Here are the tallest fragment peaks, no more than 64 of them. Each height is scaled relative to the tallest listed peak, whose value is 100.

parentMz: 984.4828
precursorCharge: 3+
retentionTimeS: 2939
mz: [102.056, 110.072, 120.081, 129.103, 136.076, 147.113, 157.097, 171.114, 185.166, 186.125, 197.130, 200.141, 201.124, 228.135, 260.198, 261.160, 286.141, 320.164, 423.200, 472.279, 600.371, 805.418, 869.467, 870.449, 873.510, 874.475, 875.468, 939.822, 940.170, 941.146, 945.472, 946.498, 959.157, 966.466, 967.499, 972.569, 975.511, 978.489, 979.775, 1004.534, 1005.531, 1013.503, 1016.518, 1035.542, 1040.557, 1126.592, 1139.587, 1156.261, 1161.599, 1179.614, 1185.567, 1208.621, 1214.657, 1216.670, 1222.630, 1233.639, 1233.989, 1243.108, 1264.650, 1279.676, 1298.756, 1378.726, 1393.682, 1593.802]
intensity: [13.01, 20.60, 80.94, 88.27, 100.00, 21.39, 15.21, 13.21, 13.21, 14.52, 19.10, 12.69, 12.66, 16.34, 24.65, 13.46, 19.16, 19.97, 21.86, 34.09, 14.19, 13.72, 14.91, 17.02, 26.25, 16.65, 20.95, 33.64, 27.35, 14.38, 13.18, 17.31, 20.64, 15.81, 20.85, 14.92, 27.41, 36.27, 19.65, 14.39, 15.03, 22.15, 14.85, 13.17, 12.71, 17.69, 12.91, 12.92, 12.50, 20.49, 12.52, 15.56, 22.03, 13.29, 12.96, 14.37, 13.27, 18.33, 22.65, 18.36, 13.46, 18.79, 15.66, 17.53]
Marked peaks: 102.056 = E immonium; 120.081 = F immonium; 129.103 = a2; 136.076 = Y immonium; 147.113 = y1; 157.097 = b2; 201.124 = SI internal; 260.198 = y2; 320.164 = b3; 472.279 = y4; 600.371 = y5; 978.489 = precursor-H2O^3; 1013.503 = y18^2; 1185.567 = y22^2; 1243.108 = y23^2; 1264.650 = y11; 1393.682 = y12; 1593.802 = y14
Candidates: {"GVYFDGSSIEGFVSIESSDMMLKPDLK": "90%"}
Modified residues: none; Chemical formula: C131H203N29O44S2; Monoisotopic mass: 2950.3980 Da; Bond coverage: 12 of 26; Protein: Glutamine synthetase (glnA, O59648); Position in protein: 54-80; Species: Methanococcus maripaludis; Order not fixed by the main ion series: G1-V2, G6-I9, E10-V13, S14-I15, S17-L22, P24-D25

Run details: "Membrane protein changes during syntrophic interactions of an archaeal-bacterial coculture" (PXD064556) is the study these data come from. The study covers Nitratidesulfovibrio vulgaris str. Hildenborough and Methanococcus maripaludis S2. Sample details: treatment: monoculture; material: whole cells; medium: CCMA medium, anaerobic, 37 °C; time: stationary phase. Proteolysis was carried out with trypsin. Precursors were fragmented using HCD; instrument: Orbitrap Exploris 480.